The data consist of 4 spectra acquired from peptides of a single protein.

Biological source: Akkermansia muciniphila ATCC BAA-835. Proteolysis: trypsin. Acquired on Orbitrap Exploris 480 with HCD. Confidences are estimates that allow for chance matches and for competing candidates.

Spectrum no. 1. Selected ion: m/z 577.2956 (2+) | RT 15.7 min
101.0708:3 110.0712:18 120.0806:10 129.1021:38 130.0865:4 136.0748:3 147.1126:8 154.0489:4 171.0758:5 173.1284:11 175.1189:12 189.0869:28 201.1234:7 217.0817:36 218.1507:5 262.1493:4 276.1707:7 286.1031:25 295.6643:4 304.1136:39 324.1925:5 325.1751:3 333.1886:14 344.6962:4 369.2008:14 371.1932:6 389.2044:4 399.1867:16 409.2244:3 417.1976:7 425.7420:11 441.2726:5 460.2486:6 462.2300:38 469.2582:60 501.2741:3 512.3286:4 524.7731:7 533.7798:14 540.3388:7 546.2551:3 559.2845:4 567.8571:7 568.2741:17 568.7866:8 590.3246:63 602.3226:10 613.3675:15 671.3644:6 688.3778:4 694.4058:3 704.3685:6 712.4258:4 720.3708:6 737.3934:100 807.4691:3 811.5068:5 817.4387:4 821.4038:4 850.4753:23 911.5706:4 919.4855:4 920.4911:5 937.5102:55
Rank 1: SESLFKEASR
Confidence: 0.99
Fragment annotation: 175.1189 y1; 262.1493 y2; 333.1886 y3; 462.2300 y4; 590.3246 y5; 295.6643 y5 2+; 737.3934 y6; 369.2008 y6 2+; 850.4753 y7; 425.7420 y7 2+; 937.5102 y8; 469.2582 y8 2+; 533.7798 y9 2+; 217.0817 b2; 304.1136 b3; 417.1976 b4; 821.4038 b7; 720.3708 y6-NH3; 920.4911 y8-NH3; 460.2486 y8-H2O 2+; 524.7731 y9-H2O 2+; 286.1031 b3-H2O; 399.1867 b4-H2O; 546.2551 b5-H2O; 189.0869 a2; 389.2044 a4; 568.7866 parent-NH3 2+; 173.1284 int. SL-CO; 201.1234 int. SL; 276.1707 int. FK; 120.0806 Imm-F

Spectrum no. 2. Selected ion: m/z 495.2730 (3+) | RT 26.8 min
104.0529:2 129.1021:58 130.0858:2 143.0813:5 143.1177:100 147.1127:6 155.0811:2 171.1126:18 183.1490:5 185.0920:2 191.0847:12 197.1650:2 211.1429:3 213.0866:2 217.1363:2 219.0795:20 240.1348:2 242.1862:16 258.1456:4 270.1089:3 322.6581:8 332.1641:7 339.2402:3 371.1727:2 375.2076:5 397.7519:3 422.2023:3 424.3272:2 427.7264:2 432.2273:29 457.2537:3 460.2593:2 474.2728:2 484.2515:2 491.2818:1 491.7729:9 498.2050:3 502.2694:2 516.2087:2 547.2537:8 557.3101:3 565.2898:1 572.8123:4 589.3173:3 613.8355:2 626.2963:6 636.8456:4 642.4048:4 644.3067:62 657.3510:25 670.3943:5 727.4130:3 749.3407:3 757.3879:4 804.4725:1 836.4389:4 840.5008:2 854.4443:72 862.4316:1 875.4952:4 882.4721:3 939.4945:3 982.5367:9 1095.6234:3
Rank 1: GISMLKPIPDGPMK
Confidence: 0.99
Fragment annotation: 147.1127 y1; 375.2076 y3; 432.2273 y4; 547.2537 y5; 644.3067 y6; 322.6581 y6 2+; 757.3879 y7; 854.4443 y8; 427.7264 y8 2+; 982.5367 y9; 491.7729 y9 2+; 1095.6234 y10; 613.8355 y11 2+; 657.3510 y12 2+; 171.1126 b2; 258.1456 b3; 502.2694 b5; 727.4130 b7; 840.5008 b8; 129.1021 y1-H2O; 130.0858 y1-NH3; 626.2963 y6-H2O; 836.4389 y8-H2O; 240.1348 b3-H2O; 371.1727 b4-H2O; 143.1177 a2; 474.2728 a5; 155.0811 int. GP; 183.1490 int. PI-CO; 185.0920 int. PD-CO; 191.0847 int. SM-CO; 211.1429 int. PI; 213.0866 int. PD; 219.0795 int. SM; 242.1862 int. LK; 270.1089 int. PDG; 332.1641 int. ISM; 339.2402 int. LKP; 460.2593 int. SMLK; 498.2050 int. PDGPM; 104.0529 Imm-M

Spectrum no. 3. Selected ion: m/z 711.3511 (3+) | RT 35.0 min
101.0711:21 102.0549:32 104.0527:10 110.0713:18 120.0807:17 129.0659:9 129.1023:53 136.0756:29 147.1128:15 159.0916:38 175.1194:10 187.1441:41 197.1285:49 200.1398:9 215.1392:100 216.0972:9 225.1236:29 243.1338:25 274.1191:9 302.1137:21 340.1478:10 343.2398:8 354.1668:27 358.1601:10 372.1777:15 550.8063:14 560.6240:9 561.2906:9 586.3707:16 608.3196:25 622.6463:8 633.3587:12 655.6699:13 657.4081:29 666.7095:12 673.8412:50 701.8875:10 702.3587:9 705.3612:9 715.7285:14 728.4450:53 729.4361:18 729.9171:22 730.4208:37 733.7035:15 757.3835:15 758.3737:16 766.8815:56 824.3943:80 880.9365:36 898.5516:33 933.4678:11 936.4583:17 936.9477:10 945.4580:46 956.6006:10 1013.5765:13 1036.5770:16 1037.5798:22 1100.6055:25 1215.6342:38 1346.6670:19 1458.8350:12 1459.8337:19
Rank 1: EIELDWMDSDGLAASRPVK
Confidence: 0.99
Fragment annotation: 147.1128 y1; 586.3707 y5; 657.4081 y6; 728.4450 y7; 898.5516 y9; 1013.5765 y10; 1100.6055 y11; 550.8063 y11 2+; 1215.6342 y12; 608.3196 y12 2+; 1346.6670 y13; 673.8412 y13 2+; 766.8815 y14 2+; 824.3943 y15 2+; 880.9365 y16 2+; 945.4580 y17 2+; 243.1338 b2; 372.1777 b3; 129.1023 y1-H2O; 758.3737 y14-NH3 2+; 936.4583 y17-H2O 2+; 936.9477 y17-NH3 2+; 225.1236 b2-H2O; 354.1668 b3-H2O; 102.0549 a1; 215.1392 a2; 197.1285 int. PV; 274.1191 int. DW-CO; 302.1137 int. DW; 340.1478 int. ELD-H2O; 358.1601 int. ELD; 104.0527 Imm-M; 159.0916 Imm-W

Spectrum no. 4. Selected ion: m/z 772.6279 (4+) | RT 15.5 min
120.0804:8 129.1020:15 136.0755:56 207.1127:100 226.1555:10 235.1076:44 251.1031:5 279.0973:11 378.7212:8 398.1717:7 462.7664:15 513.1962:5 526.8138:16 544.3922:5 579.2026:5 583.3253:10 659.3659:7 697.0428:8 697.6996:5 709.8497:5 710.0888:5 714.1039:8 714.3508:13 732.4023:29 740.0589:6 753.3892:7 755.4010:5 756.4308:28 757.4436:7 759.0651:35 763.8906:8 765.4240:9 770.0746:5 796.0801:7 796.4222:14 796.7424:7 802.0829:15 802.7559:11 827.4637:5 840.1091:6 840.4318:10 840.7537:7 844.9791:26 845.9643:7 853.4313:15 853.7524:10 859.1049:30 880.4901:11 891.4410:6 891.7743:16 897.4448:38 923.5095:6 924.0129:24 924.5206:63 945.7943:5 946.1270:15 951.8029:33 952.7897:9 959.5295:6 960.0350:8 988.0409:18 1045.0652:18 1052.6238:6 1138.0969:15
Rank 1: SFYDGNEGENGASAPKPAGADKPAPGLRGEK
Confidence: 0.99
Fragment annotation: 756.4308 y7; 378.7212 y7 2+; 827.4637 y8; 924.5206 y9; 462.7664 y9 2+; 1052.6238 y10; 526.8138 y10 2+; 732.4023 y15 2+; 844.9791 y17 2+; 880.4901 y18 2+; 924.0129 y19 2+; 959.5295 y20 2+; 988.0409 y21 2+; 1045.0652 y22 2+; 697.0428 y22 3+; 740.0589 y23 3+; 1138.0969 y24 2+; 759.0651 y24 3+; 802.0829 y25 3+; 859.1049 y27 3+; 897.4448 y28 3+; 951.8029 y29 3+; 714.1039 y29 4+; 235.1076 b2; 398.1717 b3; 513.1962 b4; 129.1020 y1-H2O; 207.1127 a2; 226.1555 int. PK; 251.1031 int. YD-CO; 279.0973 int. YD; 120.0804 Imm-F; 136.0755 Imm-Y; 714.3508 y29 4+ M+1; 960.0350 y20 2+ M+1

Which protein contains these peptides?
Uncharacterized protein (Amuc_1985, B2UNT0).

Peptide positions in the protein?
EIELDWMDSDGLAASRPVK (334-352), SFYDGNEGENGASAPKPAGADKPAPGLRGEK (406-436), SESLFKEASR (567-576), GISMLKPIPDGPMK (591-604).

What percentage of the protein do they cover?
covered=74; length=848 residues; coverage=9%